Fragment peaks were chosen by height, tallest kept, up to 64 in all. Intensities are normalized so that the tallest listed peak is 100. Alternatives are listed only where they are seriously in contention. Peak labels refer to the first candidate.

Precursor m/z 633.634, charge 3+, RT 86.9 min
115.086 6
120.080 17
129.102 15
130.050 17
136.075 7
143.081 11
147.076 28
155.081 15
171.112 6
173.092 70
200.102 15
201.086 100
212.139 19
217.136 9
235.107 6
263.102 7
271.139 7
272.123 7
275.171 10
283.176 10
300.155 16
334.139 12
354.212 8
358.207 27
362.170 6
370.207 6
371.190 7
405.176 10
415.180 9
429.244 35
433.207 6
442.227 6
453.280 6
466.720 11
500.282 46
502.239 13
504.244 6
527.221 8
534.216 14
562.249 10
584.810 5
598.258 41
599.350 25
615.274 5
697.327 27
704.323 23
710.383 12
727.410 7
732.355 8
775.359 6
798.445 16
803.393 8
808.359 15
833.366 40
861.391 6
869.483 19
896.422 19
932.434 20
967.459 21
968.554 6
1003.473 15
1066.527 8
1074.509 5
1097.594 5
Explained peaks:
- int AA-CO, 115.09
- imm F, 120.08
- y1-NH3, 130.05
- int AA, 143.08
- y1, 147.08
- int VA, 171.11
- a2, 173.09
- int AQ, 200.10
- b2, 201.09
- int DF-CO, 235.11
- int DF, 263.10
- int AAQ, 271.14
- int AAE, 272.12
- y2, 275.17
- b3, 300.16
- int DFA, 334.14
- y3-H3PO4, 358.21
- int VDF, 362.17
- int VAAQ, 370.21
- int AAEV, 371.19
- int DFAA, 405.18
- b4, 415.18
- y4-H3PO4, 429.24
- int VDFA, 433.21
- y5-H3PO4, 500.28
- y4, 527.22
- b5, 562.25
- y5, 598.26
- y6-H3PO4, 599.35
- b6-H2O, 615.27
- y6, 697.33
- b7, 704.32
- y7-H3PO4, 727.41
- y8-H3PO4, 798.45
- y7-NH3, 808.36
- b8, 833.37
- y9-H3PO4, 869.48
- y8, 896.42
- b9, 932.43
- y9, 967.46
- y10-H3PO4, 968.55
- b10, 1003.47
- y10, 1066.53
- b11, 1074.51
- y11-H3PO4, 1097.59
Best hit: AEVDFAAEVAAQVAAT(ph)KQ [almost certain]
Elemental formula: C79H128N21O31P
Backbone bonds with an ion: 14 of 17
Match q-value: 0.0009
Organism: Pseudomonas aeruginosa
Order not fixed by the main ion series: A1-E2, A15-T16

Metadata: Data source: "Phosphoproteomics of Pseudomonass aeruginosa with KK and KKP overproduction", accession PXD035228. Sample organism: Pseudomonas aeruginosa PAO1. For digestion, trypsin was used. Instrument: Q Exactive HF, HCD.